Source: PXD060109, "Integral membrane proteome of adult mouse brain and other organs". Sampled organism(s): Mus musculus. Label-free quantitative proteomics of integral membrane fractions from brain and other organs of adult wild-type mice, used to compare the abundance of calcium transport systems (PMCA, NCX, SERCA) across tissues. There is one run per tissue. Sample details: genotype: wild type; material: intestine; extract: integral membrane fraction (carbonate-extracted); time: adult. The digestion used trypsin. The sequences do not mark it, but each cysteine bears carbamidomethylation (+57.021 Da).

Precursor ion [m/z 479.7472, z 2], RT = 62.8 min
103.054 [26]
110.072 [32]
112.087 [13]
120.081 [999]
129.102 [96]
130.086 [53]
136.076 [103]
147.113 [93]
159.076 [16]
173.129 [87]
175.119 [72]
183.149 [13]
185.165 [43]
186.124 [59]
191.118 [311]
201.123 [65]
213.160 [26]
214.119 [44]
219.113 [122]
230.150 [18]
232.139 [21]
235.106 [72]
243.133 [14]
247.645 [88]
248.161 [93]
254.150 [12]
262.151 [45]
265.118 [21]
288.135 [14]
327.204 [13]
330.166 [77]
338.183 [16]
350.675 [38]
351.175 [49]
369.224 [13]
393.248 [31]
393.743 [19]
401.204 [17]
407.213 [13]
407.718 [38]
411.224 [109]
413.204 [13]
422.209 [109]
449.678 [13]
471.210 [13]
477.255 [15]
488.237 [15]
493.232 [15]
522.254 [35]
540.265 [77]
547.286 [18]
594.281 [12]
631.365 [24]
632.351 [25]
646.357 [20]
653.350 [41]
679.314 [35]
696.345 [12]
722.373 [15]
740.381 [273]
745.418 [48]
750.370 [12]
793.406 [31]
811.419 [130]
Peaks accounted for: y1 = 147.11; y2 = 248.16; y3 = 411.22; y4 = 540.27; y5 = 653.35; y6 = 740.38; y7 = 811.42; b2 = 219.11; y1-18 = 129.10; y1-17 = 130.09; y2-18 = 230.15; y4-18 = 522.25; y6-18 = 722.37; y7-18 = 793.41; b3-18 = 288.14; a2 = 191.12; int(AS) = 159.08; int(SL-28) = 173.13; int(SL) = 201.12; int(LE) = 243.13; int(YT) = 265.12; int(SLE) = 330.17; int(ASLE) = 401.20; int(SLEY) = 493.23; imm F = 120.08; imm Y = 136.08
Candidate sequences:
- FASLEYTK [99%]
Mods: none | Chemical formula: C45H67N9O14 | Theoretical neutral mass: 957.4807 Da | Mass error: -0.9 ppm | Intensity explained: 71% | Backbone bonds with an ion: 7 of 7 | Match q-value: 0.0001 | Protein match: Lactase/phlorizin hydrolase (Lct, F8VPT3) | Residues: 740-747 | Order taken from the database: none